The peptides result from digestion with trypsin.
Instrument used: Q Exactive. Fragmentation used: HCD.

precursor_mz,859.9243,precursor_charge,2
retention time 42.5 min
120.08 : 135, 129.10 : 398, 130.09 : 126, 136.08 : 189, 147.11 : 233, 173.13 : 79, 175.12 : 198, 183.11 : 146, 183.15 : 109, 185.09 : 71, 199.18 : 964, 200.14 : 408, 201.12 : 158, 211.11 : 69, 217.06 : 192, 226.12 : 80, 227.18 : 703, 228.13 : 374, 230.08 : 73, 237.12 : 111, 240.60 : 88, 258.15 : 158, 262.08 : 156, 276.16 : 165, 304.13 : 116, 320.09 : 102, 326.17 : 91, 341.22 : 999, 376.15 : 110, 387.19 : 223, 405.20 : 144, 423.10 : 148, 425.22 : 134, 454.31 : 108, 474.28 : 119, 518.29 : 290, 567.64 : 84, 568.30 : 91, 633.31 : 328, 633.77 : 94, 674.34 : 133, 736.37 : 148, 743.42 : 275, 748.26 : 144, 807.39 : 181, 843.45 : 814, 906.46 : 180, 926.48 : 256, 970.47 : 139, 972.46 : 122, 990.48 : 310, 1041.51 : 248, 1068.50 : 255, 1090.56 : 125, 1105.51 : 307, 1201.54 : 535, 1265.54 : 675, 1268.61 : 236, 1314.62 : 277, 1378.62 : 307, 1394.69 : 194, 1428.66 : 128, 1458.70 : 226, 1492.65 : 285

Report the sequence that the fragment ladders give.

The precursor m/z of 859.9243 at charge 2+ translates to a neutral mass of 1717.834 Da.

y series, C-terminal residue first, counted from water plus a proton (19.018):
y1 147.11: +128.09 = K
y2 276.16: +129.05 = E
y3 405.20: +129.04 = E
y4 518.29: +113.09 = L/I
y5 633.31: +115.02 = D
y7 843.45: +210.14 = maybe L/I + P; order not shown
y8 990.48: +147.03 = M(+15.99)
y9 1105.51: +115.03 = D
y10 1265.54: +160.03 = C(+57.02)
y11 1378.62: +113.08 = L/I
y12 1492.65: +114.03 = N
Last y ion to MH+: 226.19 = residues left unassigned

Stepping through the b ions from the N-terminus, beginning from a proton (1.007):
b2 227.18: +226.17 = tentatively L/I + L/I
b3 341.22: +114.04 = N
b4 454.31: +113.09 = L/I

Reading, N- to C-terminus: [226.17 Da]NLC[Carbamidomethyl]DM[Oxidation][210.14 Da]DLEEK (unresolved stretches are given as masses). Leu and Ile weigh the same, so both are written L.

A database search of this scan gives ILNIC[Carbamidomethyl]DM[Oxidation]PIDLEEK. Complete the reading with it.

IL accounts for the 226.17 gap (calc. 226.168).
PI accounts for the 210.14 gap (calc. 210.137).
Its calculated mass is 1717.827 Da, and the precursor gives 1717.834.

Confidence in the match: near certain
Annotation:
341.22	b3
199.18	a2
843.45	y7
227.18	b2
1265.54	y10
1201.54	b10
200.14	int(LN-CO)
129.10	y1-H2O
228.13	int(LN)
633.31	y5
990.48	y8
1105.51	y9
1378.62	y11
518.29	y4
1492.65	y12
1314.62	b11
926.48	y8-CH4SO
1041.51	y9-CH4SO
147.11	y1
387.19	y3-H2O
276.16	y2
258.15	y2-H2O
423.10	int(C[Carbamidomethyl]DM[Oxidation])
405.20	y3
130.09	y1-NH3
972.46	y8-H2O
454.31	b4
326.17	int(PID)
568.30	int(PIDLE)